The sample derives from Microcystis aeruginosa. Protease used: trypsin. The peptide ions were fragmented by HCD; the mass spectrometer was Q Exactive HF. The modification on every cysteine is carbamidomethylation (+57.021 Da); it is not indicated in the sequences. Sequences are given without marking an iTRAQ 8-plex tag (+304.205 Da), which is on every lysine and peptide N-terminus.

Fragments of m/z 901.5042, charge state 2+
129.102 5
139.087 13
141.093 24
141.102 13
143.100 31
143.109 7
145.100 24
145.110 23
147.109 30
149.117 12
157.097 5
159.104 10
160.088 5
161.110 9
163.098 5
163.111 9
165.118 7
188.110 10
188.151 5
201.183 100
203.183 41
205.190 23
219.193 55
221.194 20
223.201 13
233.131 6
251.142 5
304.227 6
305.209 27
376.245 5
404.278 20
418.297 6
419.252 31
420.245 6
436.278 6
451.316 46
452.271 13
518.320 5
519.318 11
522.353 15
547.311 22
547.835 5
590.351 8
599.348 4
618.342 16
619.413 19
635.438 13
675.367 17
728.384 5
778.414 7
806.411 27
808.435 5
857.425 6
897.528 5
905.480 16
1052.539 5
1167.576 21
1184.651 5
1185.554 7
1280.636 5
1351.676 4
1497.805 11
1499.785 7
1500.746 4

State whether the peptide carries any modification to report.
None.

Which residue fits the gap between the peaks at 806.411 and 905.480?
The difference is 99.069, which corresponds to valine (V), residue mass 99.068.

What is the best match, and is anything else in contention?
NQAGMVFDLAK - high, 99%

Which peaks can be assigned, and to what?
[(305.21, "cleaved tag"), (419.25, "b(1)"), (451.32, "y(1)"), (519.32, "a(2)"), (522.35, "y(2)"), (547.31, "b(2)"), (590.35, "a(3)"), (618.34, "b(3)"), (635.44, "y(3)"), (675.37, "b(4)"), (778.41, "a(5)"), (806.41, "b(5)"), (897.53, "y(5)"), (905.48, "b(6)"), (1052.54, "b(7)"), (1167.58, "b(8)"), (1184.65, "y(8)"), (1280.64, "b(9)"), (1351.68, "b(10)")]

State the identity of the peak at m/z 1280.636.
The annotation at m/z 1280.636 is b(9), which stands for the first 9 residues (NQAGMVFDL), charge 1+.

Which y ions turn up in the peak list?
y1, y2, y3, y5 and y8.

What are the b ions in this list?
b1, b2, b3, b4, b5, b6, b7, b8, b9 and b10.

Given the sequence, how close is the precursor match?
By calculation the m/z is 901.5082, which means an error of -4.4 ppm.